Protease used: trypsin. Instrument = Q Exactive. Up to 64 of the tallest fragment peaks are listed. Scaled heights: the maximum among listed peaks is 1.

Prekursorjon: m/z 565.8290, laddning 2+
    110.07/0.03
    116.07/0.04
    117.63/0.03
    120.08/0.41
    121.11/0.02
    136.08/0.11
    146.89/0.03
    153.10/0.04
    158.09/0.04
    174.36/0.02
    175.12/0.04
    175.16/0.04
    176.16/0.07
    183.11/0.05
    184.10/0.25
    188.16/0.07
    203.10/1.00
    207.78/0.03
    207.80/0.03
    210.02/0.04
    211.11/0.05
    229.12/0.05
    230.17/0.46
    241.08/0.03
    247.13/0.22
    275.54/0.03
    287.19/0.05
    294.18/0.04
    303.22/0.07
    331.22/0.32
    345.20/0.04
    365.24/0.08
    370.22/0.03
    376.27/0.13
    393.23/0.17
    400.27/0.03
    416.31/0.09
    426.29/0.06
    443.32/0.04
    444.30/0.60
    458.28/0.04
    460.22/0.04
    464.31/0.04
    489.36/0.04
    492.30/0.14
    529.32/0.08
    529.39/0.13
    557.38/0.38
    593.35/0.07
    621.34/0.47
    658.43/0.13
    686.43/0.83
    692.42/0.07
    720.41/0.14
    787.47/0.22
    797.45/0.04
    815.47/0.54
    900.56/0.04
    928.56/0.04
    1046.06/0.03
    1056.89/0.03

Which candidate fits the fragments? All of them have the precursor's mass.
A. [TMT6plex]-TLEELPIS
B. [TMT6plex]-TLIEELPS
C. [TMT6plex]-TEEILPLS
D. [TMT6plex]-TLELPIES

Answer: B

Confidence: 98%
Assignments: y2+ (203.10), b1+ (331.22), b2+ (444.30), b3+ (557.38), b4+ (686.43), b5+ (815.47), b6+ (928.56), b2-H2O+ (426.29), b5-H2O+ (797.45), a1+ (303.22), a2+ (416.31), a3+ (529.39), a4+ (658.43), a5+ (787.47), a6+ (900.56), cleaved tag (230.17)